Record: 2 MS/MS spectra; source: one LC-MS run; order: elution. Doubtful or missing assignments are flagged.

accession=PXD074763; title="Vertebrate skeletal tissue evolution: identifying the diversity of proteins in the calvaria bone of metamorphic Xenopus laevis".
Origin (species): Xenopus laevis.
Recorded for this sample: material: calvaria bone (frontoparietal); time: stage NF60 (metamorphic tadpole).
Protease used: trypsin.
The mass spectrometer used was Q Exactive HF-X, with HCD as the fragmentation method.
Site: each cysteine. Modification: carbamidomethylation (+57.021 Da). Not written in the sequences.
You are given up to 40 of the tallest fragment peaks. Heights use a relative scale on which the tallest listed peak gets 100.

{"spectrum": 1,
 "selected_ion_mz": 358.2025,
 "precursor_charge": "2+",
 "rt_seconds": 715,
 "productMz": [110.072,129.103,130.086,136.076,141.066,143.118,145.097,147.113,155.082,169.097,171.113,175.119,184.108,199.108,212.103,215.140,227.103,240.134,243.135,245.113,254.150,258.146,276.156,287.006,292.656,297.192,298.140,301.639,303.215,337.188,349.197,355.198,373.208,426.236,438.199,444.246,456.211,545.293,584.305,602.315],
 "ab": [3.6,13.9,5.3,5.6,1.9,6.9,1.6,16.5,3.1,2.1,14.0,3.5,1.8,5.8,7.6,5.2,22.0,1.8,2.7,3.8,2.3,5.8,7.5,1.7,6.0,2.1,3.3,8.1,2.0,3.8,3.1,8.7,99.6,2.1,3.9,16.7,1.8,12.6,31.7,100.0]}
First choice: IGTAPEK [very strong, 98%]
Elemental formula: C31H54N8O11
Precursor error: -1.1 ppm
Precursor neutral mass: 714.390 Da
Fragment assignments:
- 129.103: y1-H2O
- 130.086: y1-NH3
- 143.118: a2
- 147.113: y1
- 169.097: int. AP
- 171.113: b2
- 199.108: int. PE-CO
- 227.103: int. PE
- 254.150: b3-H2O
- 258.146: y2-H2O
- 276.156: y2
- 292.656: y6-H2O 2+
- 298.140: int. APE
- 349.197: parent-H2O 2+
- 355.198: y3-H2O
- 373.208: y3
- 426.236: y4-H2O
- 444.246: y4
- 545.293: y5
- 584.305: y6-H2O
- 602.315: y6

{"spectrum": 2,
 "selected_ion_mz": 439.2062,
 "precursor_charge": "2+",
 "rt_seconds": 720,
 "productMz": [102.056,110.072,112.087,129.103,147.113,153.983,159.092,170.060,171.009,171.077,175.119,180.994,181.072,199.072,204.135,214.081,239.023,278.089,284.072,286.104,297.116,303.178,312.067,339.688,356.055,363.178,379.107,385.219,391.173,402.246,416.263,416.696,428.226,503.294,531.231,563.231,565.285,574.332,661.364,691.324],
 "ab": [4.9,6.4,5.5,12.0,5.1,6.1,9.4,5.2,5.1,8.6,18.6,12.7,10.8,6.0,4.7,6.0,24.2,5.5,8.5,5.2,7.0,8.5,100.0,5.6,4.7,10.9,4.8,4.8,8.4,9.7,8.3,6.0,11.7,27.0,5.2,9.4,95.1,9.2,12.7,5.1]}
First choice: WKDDEGK [moderate, 70%]
Precursor neutral mass: 876.398 Da
Fragment assignments:
- 102.056: immonium E
- 129.103: y1-H2O
- 147.113: y1
- 159.092: immonium W
- 204.135: y2
- 563.231: y5
- 691.324: y6